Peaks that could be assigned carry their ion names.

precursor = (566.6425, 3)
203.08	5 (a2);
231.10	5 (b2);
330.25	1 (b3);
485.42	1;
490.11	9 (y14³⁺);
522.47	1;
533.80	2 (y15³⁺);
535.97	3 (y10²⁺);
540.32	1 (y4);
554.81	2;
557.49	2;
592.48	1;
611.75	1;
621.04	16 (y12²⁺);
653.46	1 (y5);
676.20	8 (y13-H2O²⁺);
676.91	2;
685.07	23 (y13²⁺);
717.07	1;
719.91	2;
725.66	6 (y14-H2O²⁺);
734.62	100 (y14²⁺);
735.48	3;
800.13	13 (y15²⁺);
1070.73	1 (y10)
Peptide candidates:
#1 VMVQGITGSTALFHTK[+8.0142] [99%]
Formula: C69[13C]6H124N18[15N]2O22S; Precursor mass error: -0.3 ppm; Intensity explained: 92%; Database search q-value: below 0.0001; Protein: Succinate--CoA ligase [ADP-forming] subunit alpha (sucD, P66866); Position in protein: 11-26; Order not shown by the fragments: G5-I6, T7-A11, F13-K16

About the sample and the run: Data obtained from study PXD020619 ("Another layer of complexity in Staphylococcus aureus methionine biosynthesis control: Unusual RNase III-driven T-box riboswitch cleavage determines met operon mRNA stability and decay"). The material is from Staphylococcus aureus subsp. aureus str. Newman. Protein digestion was performed with trypsin. Fragment m/z values are accurate only to about 0.5.